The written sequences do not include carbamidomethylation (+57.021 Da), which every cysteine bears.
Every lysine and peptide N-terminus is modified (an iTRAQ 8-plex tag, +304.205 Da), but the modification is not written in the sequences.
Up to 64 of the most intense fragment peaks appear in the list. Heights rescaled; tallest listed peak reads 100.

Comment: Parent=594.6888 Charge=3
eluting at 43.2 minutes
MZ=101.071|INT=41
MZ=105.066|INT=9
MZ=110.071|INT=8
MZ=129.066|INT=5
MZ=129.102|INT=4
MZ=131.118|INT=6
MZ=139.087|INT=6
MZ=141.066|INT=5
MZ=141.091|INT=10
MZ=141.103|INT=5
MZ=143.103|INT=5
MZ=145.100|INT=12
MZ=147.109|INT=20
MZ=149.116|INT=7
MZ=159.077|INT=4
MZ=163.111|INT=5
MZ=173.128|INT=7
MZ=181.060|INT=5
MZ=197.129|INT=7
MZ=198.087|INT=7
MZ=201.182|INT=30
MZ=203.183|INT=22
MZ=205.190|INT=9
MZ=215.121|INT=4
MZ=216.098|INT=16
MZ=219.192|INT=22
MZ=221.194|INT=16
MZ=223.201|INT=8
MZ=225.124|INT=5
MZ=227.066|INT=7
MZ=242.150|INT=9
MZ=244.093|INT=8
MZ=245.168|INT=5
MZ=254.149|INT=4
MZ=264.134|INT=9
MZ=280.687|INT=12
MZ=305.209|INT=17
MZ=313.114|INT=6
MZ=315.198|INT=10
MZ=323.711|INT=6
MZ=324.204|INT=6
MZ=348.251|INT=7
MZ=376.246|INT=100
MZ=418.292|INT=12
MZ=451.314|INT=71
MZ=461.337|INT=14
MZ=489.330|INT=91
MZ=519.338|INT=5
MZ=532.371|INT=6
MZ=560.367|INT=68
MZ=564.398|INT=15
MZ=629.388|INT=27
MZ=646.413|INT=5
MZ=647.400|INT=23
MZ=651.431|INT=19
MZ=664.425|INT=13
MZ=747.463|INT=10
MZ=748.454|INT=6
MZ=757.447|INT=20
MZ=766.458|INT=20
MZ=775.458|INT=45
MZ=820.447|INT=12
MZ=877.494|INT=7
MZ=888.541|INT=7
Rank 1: ALASQLQDSLK 0.99
PTMs: only the fixed ones | Formula: C64[13C]14H136N20[15N]2O24 | Monoisotopic mass: 1781.0508 Da | Backbone bonds with an ion: 10 of 10 | Observed mass: 1781.045 Da | Order taken from the database: none
Fragment ions: [(451.314, "y1"), (564.398, "y2"), (651.431, "y3"), (766.458, "y4"), (376.246, "b1"), (489.330, "b2"), (560.367, "b3"), (647.400, "b4"), (775.458, "b5"), (888.541, "b6"), (877.494, "y5-NH3"), (629.388, "b4-H2O"), (757.447, "b5-H2O"), (348.251, "a1"), (461.337, "a2"), (532.371, "a3"), (747.463, "a5"), (141.066, "AS-H2O internal"), (159.077, "AS internal"), (198.087, "SQ-H2O internal"), (216.098, "SQ internal"), (242.150, "QL internal"), (244.093, "QD internal"), (101.071, "immonium Q"), (305.209, "whole tag")]

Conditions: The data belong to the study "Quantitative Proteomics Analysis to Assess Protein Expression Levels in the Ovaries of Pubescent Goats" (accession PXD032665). The sample is from Capra hircus. Recorded for this sample: strain: Anhui white goat; material: ovary; itraq mix: prepubertal and pubertal ovaries. The protease used was trypsin. Data acquired on Q Exactive HF.